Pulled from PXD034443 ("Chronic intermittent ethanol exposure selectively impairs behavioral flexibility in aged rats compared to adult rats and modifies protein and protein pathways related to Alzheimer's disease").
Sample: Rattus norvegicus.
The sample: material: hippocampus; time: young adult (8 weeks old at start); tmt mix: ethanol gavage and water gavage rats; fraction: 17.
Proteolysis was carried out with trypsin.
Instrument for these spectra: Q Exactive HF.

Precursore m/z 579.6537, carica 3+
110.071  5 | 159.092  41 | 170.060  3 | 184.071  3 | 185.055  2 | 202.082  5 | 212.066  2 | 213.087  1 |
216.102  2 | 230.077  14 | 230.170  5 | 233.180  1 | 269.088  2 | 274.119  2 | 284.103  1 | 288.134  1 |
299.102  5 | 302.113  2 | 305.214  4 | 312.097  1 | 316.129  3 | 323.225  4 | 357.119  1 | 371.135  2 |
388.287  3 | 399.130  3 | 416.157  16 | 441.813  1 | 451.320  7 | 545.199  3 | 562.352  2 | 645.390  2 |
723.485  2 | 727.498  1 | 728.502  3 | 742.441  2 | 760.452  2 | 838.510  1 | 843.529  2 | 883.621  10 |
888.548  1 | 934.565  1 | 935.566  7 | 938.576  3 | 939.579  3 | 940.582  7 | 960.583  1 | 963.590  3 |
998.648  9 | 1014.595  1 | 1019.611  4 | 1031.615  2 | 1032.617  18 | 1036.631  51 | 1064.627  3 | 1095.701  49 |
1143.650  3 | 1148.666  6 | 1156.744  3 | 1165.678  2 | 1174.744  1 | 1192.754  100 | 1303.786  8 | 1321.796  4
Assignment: NDWEPPDK(+304.21)K(+304.21), probability 0.99
Mods: a TMTpro tag on K8 and a TMTpro tag on K9
Mass error: +0.1 ppm
Explained intensity: 62%
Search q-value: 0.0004
Precursor neutral mass: 1735.939 Da
Peaks accounted for: {"imm(W)": 159.092, "a2": 202.082, "b2-H2O": 212.066, "internal PD": 213.087, "b2": 230.077, "internal DW-CO": 274.119, "internal WE-CO": 288.134, "internal DW": 302.113, "whole tag": 305.214, "internal WE": 316.129, "b3-NH3": 399.130, "b3": 416.157, "y1": 451.320, "b4": 545.199, "internal PDK(+304.21)": 645.390, "internal PPDK(+304.21)": 742.441, "y2": 883.621, "y3": 998.648, "y4": 1095.701, "y5-H2O": 1174.744, "y5": 1192.754, "y6-H2O": 1303.786, "y6": 1321.796}